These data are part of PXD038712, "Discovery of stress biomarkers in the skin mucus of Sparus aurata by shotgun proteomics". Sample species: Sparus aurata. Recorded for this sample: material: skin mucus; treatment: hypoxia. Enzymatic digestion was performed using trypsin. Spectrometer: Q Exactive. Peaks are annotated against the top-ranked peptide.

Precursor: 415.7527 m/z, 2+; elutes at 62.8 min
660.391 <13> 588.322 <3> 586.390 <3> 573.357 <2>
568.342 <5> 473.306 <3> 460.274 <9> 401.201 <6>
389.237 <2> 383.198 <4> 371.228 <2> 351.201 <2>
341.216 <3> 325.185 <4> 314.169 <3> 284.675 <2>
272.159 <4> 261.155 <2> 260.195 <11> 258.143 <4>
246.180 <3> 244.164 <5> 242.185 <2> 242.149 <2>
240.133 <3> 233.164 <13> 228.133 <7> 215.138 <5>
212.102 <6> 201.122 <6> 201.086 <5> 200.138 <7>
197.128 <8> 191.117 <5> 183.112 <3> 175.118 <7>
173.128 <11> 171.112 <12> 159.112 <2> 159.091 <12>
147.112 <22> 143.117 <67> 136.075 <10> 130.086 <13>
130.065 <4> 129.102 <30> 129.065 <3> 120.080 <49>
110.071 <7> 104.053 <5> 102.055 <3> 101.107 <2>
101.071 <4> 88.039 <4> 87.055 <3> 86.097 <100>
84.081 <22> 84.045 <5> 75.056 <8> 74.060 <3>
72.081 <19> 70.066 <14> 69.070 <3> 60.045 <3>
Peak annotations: y1 +K at 147.112 | y2 +L at 260.195 | y3 +E at 389.237 | y4 +A at 460.274 | y5 +I at 573.357 | y6 +S at 660.391 | b2 +GI at 171.112 | b3 +S at 258.143 | b4 +I at 371.228 | y1-H2O at 129.102 | y1-NH3 at 130.086 | y2-H2O at 242.185 | b3-H2O at 240.133 | a2 at 143.117 | internal IS-CO at 173.128 | internal IS-H2O at 183.112 | internal AE at 201.086 | internal IS at 201.122 | internal SIA at 272.159 | internal IAE at 314.169 | internal SIAE at 401.201 | Imm-S at 60.045 | Imm-E-H2O at 84.045 | Imm-K-NH3 at 84.081 | Imm-L/I at 86.097 | Imm-K at 101.107 | Imm-E at 102.055
Plausible peptides:
1) GISIAELK (confidence 99%)
Modifications: none; Molecular formula: C37H67N9O12; Theoretical neutral mass: 829.4909 Da; Precursor mass error: -0.1 ppm; Source protein: Tubulin folding cofactor B (TBCB, A0A671VWR8); Taxon: Sparus aurata; Precursor neutral mass: 829.491 Da